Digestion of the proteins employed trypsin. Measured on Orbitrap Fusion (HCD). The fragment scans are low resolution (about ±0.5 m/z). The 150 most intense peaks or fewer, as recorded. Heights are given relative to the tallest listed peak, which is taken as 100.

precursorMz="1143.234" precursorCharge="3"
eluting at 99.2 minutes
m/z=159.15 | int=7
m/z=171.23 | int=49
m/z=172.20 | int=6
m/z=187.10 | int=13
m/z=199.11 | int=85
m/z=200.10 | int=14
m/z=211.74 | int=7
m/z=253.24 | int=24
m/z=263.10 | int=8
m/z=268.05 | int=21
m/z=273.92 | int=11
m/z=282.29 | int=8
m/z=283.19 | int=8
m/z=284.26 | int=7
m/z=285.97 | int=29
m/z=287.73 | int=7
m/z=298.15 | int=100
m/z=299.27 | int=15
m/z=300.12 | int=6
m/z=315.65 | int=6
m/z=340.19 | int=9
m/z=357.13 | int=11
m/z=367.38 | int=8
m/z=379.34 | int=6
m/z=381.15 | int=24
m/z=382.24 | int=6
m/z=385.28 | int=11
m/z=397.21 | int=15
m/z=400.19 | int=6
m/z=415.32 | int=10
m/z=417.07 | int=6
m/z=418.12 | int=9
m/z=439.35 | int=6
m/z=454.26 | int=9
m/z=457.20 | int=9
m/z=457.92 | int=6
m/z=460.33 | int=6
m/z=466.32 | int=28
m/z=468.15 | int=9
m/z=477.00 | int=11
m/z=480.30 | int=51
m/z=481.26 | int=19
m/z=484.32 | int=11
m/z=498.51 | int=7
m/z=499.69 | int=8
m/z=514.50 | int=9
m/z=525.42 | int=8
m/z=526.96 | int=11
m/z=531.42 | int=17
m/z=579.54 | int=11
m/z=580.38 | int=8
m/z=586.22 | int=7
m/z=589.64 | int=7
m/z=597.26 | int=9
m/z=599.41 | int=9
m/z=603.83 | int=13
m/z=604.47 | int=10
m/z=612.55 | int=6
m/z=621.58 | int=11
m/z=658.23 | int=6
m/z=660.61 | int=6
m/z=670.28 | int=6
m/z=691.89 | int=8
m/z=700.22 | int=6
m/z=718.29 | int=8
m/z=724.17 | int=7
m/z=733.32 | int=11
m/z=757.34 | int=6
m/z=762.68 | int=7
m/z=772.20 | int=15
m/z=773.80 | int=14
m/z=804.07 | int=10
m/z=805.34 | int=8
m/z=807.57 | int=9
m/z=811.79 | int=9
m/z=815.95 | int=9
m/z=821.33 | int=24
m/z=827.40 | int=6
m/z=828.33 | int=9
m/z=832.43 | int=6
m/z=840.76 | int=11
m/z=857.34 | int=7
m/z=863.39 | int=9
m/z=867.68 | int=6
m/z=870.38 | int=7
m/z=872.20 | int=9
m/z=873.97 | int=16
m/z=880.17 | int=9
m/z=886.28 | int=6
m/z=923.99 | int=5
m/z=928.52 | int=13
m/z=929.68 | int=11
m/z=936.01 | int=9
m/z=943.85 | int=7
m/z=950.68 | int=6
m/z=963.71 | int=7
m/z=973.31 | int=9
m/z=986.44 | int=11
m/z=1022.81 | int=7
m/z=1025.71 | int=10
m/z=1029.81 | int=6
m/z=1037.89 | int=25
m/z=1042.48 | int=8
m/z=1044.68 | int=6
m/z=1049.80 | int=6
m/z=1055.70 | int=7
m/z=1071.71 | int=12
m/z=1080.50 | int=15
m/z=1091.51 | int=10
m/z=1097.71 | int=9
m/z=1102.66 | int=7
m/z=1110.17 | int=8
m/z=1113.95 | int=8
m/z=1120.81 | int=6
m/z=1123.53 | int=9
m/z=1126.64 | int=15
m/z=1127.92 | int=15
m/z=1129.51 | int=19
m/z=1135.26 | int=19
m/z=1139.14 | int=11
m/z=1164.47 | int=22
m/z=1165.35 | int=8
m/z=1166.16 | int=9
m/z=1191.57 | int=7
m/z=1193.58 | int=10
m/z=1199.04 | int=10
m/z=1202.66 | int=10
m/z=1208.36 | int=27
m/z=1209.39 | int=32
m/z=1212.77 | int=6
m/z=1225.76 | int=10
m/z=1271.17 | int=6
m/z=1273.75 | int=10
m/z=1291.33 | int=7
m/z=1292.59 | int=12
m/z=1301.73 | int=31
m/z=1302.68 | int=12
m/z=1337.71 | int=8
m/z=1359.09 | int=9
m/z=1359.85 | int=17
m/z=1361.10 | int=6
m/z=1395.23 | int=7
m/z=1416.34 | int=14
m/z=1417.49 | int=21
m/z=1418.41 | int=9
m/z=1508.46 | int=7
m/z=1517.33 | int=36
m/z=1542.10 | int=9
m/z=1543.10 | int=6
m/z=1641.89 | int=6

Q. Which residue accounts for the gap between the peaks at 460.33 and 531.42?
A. A difference of 71.09 is observed; it matches alanine (A), residue mass 71.04.

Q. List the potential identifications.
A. VVVVSIDDGESADDTADVVGFLQAHDIEATAIR
Match confidence: almost certain

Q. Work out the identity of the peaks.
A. 171.23 [a2+] | 199.11 [b2+] | 298.15 [b3+] | 397.21 [b4+] | 460.33 [y4+] | 466.32 [b5-H2O+] | 484.32 [b5+] | 531.42 [y5+] | 597.26 [b6+] | 827.40 [b8+] | 1071.71 [y20++] | 1102.66 [b22++] | 1129.51 [y21++] | 1164.47 [y22++] | 1208.36 [y23++] | 1337.71 [y12+] | 1359.09 [y26++] | 1416.34 [y27++]